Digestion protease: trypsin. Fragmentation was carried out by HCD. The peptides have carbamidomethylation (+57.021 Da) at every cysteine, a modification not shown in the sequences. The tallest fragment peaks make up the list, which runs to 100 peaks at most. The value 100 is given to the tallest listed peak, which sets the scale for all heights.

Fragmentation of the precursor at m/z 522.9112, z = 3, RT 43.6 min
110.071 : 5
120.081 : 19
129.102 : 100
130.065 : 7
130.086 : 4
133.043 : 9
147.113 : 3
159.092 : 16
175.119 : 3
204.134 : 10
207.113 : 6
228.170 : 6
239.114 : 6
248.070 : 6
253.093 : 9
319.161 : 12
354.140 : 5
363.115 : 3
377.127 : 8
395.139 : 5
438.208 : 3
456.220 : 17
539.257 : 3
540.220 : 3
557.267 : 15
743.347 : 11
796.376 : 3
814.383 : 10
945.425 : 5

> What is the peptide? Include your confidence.
VKFSCMAWTHDGK
Confidence: near certain

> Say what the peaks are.
110.07: imm. H, 120.08: imm. F, 129.10: y1-H2O, 130.09: y1-NH3, 133.04: imm. C(cam), 147.11: y1, 159.09: imm. W, 204.13: y2, 228.17: b2, 239.11: int. TH, 248.07: int. SC, 253.09: int. HD, 319.16: y3, 354.14: int. THD, 363.12: int. CMA, 377.13: int. FSC-H2O, 395.14: int. FSC, 438.21: y4-H2O, 456.22: y4, 539.26: y5-H2O, 540.22: int. WTHD, 557.27: y5, 743.35: y6, 796.38: y7-H2O, 814.38: y7, 945.43: y8